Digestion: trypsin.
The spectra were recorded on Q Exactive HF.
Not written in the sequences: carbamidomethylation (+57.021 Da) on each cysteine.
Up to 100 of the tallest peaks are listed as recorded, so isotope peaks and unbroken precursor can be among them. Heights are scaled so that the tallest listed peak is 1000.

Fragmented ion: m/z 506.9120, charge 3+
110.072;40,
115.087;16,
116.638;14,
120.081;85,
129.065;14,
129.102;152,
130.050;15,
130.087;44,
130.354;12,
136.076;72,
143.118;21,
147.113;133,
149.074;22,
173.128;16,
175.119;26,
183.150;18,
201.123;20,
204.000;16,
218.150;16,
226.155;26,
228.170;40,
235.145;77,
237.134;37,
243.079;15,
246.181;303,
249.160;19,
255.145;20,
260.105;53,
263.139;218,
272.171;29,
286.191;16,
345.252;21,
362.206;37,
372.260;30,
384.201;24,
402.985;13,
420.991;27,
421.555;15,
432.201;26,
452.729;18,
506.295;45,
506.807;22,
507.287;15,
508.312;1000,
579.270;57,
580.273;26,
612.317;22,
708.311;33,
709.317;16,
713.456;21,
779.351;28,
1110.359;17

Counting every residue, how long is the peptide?
The peptide has 12 residues.

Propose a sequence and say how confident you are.
VHFVEQAEFCPR [99%]

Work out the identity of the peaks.
immonium F 120.081
y4 579.270
immonium H 110.072
b2 237.134
y5 708.311
y2 272.171
y6 779.351
y1 175.119
y3 432.201
y4 isotope 580.273
b3 384.201
b5 612.317
y2-17 255.145
y5 isotope 709.317

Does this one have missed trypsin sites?
The peptide contains none.